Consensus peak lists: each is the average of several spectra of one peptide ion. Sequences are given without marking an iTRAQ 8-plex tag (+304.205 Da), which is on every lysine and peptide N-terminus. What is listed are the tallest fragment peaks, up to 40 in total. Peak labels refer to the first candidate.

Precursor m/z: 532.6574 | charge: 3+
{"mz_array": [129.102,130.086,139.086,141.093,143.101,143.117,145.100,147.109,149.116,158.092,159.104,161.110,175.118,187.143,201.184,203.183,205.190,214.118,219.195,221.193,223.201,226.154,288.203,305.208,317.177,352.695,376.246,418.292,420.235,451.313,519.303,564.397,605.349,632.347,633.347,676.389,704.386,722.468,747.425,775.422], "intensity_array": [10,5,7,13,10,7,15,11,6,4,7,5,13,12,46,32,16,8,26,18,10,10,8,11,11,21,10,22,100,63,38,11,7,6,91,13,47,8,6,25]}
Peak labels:
420.235 → b1
633.347 → b3
451.313 → y1
704.386 → b4
519.303 → b2
775.422 → b5
676.389 → a4
305.208 → cleaved tag
564.397 → y2
214.118 → int(VN)
722.468 → y4
605.349 → a3
747.425 → a5
Interpretation: DVNAAVGTIK
Confidence: very strong, 99%
Close rivals: none
PTMs: only the fixed ones | Elemental formula: C56[13C]14H122N18[15N]2O21 | Intensity explained: 54% | Cleavages seen: 8 of 9 | Order not shown by the fragments: G7-T8

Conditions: The sample material stems from Arabidopsis thaliana. Fragmentation was done with HCD.